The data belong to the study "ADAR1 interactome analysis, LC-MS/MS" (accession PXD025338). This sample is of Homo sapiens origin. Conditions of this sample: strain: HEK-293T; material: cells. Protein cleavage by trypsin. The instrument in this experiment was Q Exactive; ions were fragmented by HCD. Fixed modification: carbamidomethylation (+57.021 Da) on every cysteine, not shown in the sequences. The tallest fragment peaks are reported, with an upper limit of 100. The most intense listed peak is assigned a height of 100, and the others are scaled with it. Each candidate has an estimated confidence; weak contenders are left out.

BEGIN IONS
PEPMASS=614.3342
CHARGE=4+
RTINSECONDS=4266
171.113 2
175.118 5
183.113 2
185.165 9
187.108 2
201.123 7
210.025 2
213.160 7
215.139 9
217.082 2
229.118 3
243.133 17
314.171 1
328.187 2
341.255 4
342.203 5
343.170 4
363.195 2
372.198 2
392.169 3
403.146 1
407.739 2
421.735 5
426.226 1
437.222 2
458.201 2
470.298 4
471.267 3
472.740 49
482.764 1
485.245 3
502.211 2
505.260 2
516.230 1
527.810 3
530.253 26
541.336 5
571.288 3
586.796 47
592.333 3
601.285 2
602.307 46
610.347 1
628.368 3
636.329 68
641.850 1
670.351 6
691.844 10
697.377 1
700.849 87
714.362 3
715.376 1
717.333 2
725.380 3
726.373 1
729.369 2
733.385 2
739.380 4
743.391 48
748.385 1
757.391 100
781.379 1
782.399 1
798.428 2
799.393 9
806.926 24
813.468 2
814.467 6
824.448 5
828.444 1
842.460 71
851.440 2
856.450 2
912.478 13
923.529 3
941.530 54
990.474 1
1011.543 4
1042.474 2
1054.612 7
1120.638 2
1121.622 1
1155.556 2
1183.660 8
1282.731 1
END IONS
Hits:
- KVIEASDVVLEVLDARDPLGCR (0.99)
Formula: C105H180N30O35S | Calculated monoisotopic mass: 2453.2948 Da | Share of listed intensity explained: 90% | Source protein: Guanine nucleotide-binding protein-like 3 (GNL3, Q9BVP2) | Position in protein: 136-157 | Species: Homo sapiens
Assignments: {"y13^2": 757.391, "y12^2": 700.849, "b8": 842.460, "y11^2": 636.329, "b9": 941.530, "y8^2": 472.740, "b7": 743.391, "y10^2": 586.796, "y5": 602.307, "y9^2": 530.253, "y14^2": 806.926, "internal IE": 243.133, "y12-H2O^2": 691.844, "internal VI-CO": 185.165, "internal IE-CO": 215.139, "b11": 1183.660, "internal EV-CO": 201.123, "b10": 1054.612, "internal VI": 213.160, "a8": 814.467, "b5": 541.336, "internal VIE": 342.203, "y1": 175.118, "b8-H2O": 824.448, "b8^2": 421.735, "internal DAR": 343.170, "b3": 341.255, "b4": 470.298, "y3": 392.169, "b7-H2O": 725.380, "b9^2": 471.267, "internal EV": 229.118, "b10^2": 527.810, "b9-H2O": 923.529, "b11^2": 592.333, "b6": 628.368, "b7^2": 372.198, "y4": 505.260, "y9-NH3": 1042.474, "y6": 717.333, "y7^2": 437.222, "internal DARD": 458.201, "internal LG": 171.113, "y10-NH3": 1155.556, "b7-H2O^2": 363.195, "internal VLD": 328.187, "b7-NH3": 726.373, "y13-H2O^2": 748.385, "internal IEA": 314.171, "internal EASD": 403.146, "b12": 1282.731}